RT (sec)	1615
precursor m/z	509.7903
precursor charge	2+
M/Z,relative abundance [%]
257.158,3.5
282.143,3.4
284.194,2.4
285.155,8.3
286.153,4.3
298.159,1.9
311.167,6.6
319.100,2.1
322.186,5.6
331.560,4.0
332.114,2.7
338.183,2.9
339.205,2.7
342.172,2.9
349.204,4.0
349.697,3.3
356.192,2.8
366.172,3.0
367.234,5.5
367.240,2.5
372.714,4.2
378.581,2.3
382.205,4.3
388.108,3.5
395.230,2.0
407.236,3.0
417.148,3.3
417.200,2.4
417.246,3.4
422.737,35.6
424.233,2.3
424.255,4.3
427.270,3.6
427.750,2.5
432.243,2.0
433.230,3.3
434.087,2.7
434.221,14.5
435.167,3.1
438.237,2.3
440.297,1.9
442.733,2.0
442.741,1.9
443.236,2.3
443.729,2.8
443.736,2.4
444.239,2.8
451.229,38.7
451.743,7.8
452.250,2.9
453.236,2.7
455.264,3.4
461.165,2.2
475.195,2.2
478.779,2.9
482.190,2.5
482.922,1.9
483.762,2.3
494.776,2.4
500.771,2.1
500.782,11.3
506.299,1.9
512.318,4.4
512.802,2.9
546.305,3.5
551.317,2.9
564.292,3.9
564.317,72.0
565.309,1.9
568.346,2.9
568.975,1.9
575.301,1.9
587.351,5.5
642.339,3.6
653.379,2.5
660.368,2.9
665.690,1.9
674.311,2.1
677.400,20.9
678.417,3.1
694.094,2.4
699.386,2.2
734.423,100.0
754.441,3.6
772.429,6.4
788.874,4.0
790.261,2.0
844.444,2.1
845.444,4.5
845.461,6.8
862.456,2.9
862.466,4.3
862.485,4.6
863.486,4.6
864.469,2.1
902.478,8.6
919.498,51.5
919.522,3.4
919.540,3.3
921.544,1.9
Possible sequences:
- VGQGLIERF (confidence 99%)
Mods: none | Bonds covered: 7 of 8 | Protein match: Trafficking protein particle complex subunit 6B (Trappc6b, Q9D289) | Location: 43-51 | Precursor neutral mass: 1017.566 Da | Residues the ladder does not order: R8-F9
Matched peaks: y2 = 322.186, y3 = 451.229, y4 = 564.317, y5 = 677.400, y5++ = 339.205, y6 = 734.423, y7 = 862.485, y8 = 919.498, b3 = 285.155, b4 = 342.172, b5 = 455.264, b6 = 568.346, y4-H2O = 546.305, y5-NH3 = 660.368, y7-NH3 = 845.444, y7-H2O++ = 422.737, y8-NH3 = 902.478, y8-NH3++ = 451.743, b5-NH3 = 438.237, b6-NH3 = 551.317, a3 = 257.158, a5 = 427.270, precursor-H2O++ = 500.782, int(ER) = 286.153, int(GQGL) = 356.192, int(LIER) = 512.318, y7 iso1 = 863.486

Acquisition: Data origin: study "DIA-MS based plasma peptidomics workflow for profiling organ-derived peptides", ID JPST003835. Sample organism: Mus musculus. Prep note: protease digestion skipped. Acquisition was done on timsTOF HT.